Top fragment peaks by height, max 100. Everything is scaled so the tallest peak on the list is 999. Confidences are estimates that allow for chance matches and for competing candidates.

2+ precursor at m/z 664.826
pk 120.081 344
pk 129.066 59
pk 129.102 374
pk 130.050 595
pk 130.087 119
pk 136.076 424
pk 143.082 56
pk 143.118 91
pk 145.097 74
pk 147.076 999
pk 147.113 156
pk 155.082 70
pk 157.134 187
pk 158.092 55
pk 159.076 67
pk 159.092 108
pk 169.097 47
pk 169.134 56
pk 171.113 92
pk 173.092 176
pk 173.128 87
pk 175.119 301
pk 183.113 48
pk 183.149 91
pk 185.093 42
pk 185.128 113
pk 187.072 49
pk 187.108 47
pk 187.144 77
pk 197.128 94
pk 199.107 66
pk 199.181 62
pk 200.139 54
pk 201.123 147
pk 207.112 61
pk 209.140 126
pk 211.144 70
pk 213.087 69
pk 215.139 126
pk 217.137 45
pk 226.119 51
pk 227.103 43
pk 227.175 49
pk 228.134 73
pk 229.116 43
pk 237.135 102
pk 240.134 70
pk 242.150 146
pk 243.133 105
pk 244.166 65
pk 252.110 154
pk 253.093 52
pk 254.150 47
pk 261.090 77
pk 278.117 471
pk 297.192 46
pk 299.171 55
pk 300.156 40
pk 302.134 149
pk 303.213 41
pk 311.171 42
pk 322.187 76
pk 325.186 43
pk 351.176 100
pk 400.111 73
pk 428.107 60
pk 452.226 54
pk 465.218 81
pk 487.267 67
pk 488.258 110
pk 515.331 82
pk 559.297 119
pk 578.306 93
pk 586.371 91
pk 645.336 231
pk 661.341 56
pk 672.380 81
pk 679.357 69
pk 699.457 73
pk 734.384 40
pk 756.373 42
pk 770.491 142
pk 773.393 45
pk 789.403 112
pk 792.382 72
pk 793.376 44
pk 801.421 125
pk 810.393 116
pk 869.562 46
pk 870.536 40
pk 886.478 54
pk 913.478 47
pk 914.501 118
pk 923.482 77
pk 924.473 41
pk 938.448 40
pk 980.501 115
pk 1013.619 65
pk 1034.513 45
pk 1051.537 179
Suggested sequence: GGHVNLTMLGAMQ
Estimated confidence: high
Intensity explained: 32%
From protein: Succinyl-CoA:3-ketoacid coenzyme A transferase 1, mitochondrial (Oxct1, Q9D0K2)
Position in protein: 391-403
Residues whose order the peaks leave open: G1-H3
Identified fragments:
- 147.08: y1
- 130.05: y1-NH3
- 278.12: y2
- 1051.54: b11
- 252.11: b3
- 242.15: internal-LGA
- 810.39: b8
- 980.50: b10
- 351.18: b4
- 578.31: b6
- 465.22: b5
- 261.09: y2-NH3
- 923.48: b9
- 792.38: b8-H2O
- 679.36: b7
- 129.07: y1-H2O
- 661.34: b7-H2O
- 1034.51: b11-NH3

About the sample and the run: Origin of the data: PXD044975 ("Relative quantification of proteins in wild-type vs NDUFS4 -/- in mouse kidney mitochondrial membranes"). The sample analysed here came from Mus musculus. Sample details: material: kidney mitochondrial membranes; genotype: wild type; health: healthy; time: age 4-5 weeks. Protease: trypsin. Instrument = Q Exactive HF; fragmentation = HCD.